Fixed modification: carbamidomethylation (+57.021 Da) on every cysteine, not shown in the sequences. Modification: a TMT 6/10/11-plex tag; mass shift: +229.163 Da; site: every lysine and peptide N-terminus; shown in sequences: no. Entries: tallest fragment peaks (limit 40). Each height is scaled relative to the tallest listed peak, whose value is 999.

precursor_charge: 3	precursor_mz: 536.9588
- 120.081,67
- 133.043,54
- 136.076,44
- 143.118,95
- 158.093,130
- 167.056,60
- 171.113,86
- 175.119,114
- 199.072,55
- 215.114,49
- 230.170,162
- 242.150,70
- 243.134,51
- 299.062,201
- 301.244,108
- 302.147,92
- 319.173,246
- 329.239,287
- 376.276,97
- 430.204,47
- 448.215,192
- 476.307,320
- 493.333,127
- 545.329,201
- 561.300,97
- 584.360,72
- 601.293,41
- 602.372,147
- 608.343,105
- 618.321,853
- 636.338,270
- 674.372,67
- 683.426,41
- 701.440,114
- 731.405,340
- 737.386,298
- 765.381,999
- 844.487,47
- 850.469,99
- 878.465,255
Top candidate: VFCELLGLESGR [99%]
Modifications: only the fixed ones | Theoretical neutral mass: 1607.8544 Da | Precursor mass error: +0.1 ppm | Bonds covered: 10 of 11 | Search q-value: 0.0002 | Protein match: Unconventional myosin-Vc (MYO5C, Q9NQX4) | Residues: 357-368 | Precursor neutral mass: 1607.855 Da
Peak annotations:
- 120.081,67 <imm. F>
- 133.043,54 <imm. C(cam)>
- 136.076,44 <none>
- 143.118,95 <int. LG-CO>
- 158.093,130 <y1-NH3+>
- 167.056,60 <none>
- 171.113,86 <int. LG>
- 175.119,114 <y1+>
- 199.072,55 <none>
- 215.114,49 <y2-NH3+>
- 230.170,162 <intact tag>
- 242.150,70 <none>
- 243.134,51 <int. EL>
- 299.062,201 <none>
- 301.244,108 <a1+>
- 302.147,92 <y3-NH3+>
- 319.173,246 <y3+>
- 329.239,287 <b1+>
- 376.276,97 <none>
- 430.204,47 <y4-H2O+>
- 448.215,192 <y4+>
- 476.307,320 <b2+>
- 493.333,127 <none>
- 545.329,201 <none>
- 561.300,97 <y5+>
- 584.360,72 <none>
- 601.293,41 <y6-NH3+>
- 602.372,147 <none>
- 608.343,105 <a3+>
- 618.321,853 <y6+>
- 636.338,270 <b3+>
- 674.372,67 <none>
- 683.426,41 <none>
- 701.440,114 <none>
- 731.405,340 <y7+>
- 737.386,298 <a4+>
- 765.381,999 <b4+>
- 844.487,47 <y8+>
- 850.469,99 <a5+>
- 878.465,255 <b5+>

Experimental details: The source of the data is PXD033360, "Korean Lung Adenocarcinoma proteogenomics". Species of origin: Homo sapiens. Sample conditions: material: lung tissue; clinical group: never-smoker lung adenocarcinoma without EGFR or ALK alteration; extract: tryptic peptides, high-pH reversed-phase fraction, global proteome; fraction: 17. Cleavage enzyme: trypsin. Spectra were acquired by HCD fragmentation; the instrument was Q Exactive.